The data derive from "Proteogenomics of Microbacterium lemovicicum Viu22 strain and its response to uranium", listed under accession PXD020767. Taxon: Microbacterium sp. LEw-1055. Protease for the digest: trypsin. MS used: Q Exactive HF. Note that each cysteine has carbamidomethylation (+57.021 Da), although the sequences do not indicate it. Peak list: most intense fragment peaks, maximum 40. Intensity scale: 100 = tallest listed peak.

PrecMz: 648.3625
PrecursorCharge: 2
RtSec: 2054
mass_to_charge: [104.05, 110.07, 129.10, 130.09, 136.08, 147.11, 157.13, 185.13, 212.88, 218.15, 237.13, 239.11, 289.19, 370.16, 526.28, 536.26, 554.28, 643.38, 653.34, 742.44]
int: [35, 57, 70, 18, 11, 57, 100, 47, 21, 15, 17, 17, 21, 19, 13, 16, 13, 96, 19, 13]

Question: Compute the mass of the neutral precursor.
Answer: Subtract 1.00728 from the m/z and multiply the result by 2: 1294.710 Da.

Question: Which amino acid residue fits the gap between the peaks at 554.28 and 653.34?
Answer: A difference of 99.06 is observed; it matches valine (V), residue mass 99.07.

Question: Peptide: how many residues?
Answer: 13 residues.

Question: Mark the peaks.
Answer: imm M 104.05; imm H 110.07; y(1)-H2O 129.10; y(1)-NH3 130.09; y(1) 147.11; a(2) 157.13; b(2) 185.13; y(2) 218.15; internal-HV 237.13; internal-TH 239.11; y(3) 289.19; internal-MTH 370.16; a(5) 526.28; b(5)-H2O 536.26; b(5) 554.28; y(7) 643.38; b(6) 653.34; y(8) 742.44

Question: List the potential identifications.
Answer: AIMTHVPGTVAAK
Posterior probability: 99%

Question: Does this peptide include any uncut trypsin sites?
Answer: No site was missed.

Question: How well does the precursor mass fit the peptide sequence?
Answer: The calculated value is m/z 648.3606, and the resulting error is +2.9 ppm.

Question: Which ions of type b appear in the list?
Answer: b2, b5 and b6.

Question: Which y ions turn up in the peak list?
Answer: y1, y2, y3, y7 and y8.